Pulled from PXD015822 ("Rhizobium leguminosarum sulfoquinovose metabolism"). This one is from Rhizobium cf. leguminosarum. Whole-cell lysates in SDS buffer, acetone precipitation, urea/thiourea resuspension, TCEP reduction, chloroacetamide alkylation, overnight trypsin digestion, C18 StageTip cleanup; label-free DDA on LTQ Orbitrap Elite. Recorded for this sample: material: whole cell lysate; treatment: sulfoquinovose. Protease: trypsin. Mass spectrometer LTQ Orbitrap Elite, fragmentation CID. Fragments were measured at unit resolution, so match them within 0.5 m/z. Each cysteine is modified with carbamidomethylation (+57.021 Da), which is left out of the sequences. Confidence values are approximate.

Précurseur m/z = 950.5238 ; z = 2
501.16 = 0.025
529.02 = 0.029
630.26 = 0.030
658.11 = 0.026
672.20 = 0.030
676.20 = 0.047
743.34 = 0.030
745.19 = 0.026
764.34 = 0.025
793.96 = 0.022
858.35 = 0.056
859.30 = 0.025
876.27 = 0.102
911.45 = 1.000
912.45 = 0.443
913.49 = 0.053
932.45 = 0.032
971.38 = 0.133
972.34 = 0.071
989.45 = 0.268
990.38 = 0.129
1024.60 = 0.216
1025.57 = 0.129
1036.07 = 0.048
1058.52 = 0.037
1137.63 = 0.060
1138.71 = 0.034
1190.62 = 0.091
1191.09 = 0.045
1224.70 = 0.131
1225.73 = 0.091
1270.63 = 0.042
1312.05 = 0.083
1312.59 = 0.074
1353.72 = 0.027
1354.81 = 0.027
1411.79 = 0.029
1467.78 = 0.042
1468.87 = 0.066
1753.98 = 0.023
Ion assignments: 501.16 (y4), 630.26 (y5), 658.11 (b7-H2O), 676.20 (b7), 743.34 (y6), 745.19 (b8-H2O), 858.35 (b9-H2O), 859.30 (b9-H2O M+1), 876.27 (b9), 911.45 (y8), 912.45 (y8 M+1), 971.38 (b10-H2O), 972.34 (b10-H2O M+1), 989.45 (b10), 990.38 (b10 M+1), 1024.60 (y9), 1025.57 (y9 M+1), 1058.52 (a11), 1137.63 (y10), 1138.71 (y10 M+1), 1224.70 (y11), 1225.73 (y11 M+1), 1270.63 (b13), 1353.72 (y12), 1354.81 (y12 M+1), 1467.78 (y14), 1753.98 (b17)
Proposed peptide: FGLDGGESLIPALEQILK
Match confidence: 0.99
Modifications: none; Calculated mass: 1899.0353 Da; Matched intensity: 84%; Measured neutral mass: 1899.033 Da